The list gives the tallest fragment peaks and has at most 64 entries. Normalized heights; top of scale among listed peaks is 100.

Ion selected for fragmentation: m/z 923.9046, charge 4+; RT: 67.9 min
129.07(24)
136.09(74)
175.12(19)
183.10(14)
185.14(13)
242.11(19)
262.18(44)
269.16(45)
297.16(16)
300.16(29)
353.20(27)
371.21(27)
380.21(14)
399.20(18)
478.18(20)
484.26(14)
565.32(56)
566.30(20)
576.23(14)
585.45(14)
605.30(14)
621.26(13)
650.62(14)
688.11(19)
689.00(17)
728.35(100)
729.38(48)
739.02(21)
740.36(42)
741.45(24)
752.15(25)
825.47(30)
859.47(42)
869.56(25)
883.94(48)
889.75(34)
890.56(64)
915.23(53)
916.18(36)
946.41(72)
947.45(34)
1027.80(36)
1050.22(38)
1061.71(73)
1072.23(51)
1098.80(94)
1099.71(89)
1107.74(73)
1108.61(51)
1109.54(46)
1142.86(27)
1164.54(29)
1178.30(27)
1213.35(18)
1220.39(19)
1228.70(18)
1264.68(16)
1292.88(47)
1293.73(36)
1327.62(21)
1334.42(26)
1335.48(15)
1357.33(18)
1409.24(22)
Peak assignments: no ion series assigned
Matches: none found

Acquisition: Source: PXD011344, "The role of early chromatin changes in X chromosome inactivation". Organism: Mus musculus. Conditions of this sample: strain: TX1072 female embryonic stem cell line or derived clone; material: embryonic stem cell nuclear extract; extract: anti-FLAG immunoprecipitation, on-bead digest. Protein digestion was performed with trypsin. Acquisition details: instrument Orbitrap Fusion, fragmentation HCD. Fragment m/z values are accurate only to about 0.5.